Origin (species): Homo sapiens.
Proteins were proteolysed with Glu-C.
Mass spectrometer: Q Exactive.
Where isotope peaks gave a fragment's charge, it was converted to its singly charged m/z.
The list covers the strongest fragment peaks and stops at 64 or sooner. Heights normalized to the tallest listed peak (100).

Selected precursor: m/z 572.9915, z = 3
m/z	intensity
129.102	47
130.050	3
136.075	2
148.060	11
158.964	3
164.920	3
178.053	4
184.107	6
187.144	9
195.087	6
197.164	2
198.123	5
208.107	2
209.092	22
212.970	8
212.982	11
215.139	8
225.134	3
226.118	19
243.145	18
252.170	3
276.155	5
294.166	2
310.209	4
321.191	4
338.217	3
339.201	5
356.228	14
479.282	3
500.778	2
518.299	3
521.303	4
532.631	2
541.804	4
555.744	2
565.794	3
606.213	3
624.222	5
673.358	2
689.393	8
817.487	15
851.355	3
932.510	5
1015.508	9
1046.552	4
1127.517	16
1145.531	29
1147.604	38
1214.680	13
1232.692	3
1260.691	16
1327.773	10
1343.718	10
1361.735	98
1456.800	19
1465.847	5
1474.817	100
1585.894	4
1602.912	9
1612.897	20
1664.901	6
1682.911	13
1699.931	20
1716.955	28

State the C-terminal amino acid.
Glutamate (E)

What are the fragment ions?
148.06 y1+, 276.16 y2+, 689.39 y6+, 817.49 y7+, 932.51 y8+, 1046.55 y9+, 1147.60 y10+, 1260.69 y11+, 1361.74 y12+, 1474.82 y13+, 1602.91 y14+, 243.15 b2+, 356.23 b3+, 130.05 y1-H2O+, 565.79 y10-NH3++, 1343.72 y12-H2O+, 1456.80 y13-H2O+, 1585.89 y14-NH3+, 225.13 b2-H2O+, 226.12 b2-NH3+, 338.22 b3-H2O+, 339.20 b3-NH3+, 1716.96 p+, 187.14 int(IT-CO), 215.14 int(IT)

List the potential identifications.
  NKITITNDKGRLSKE: 0.99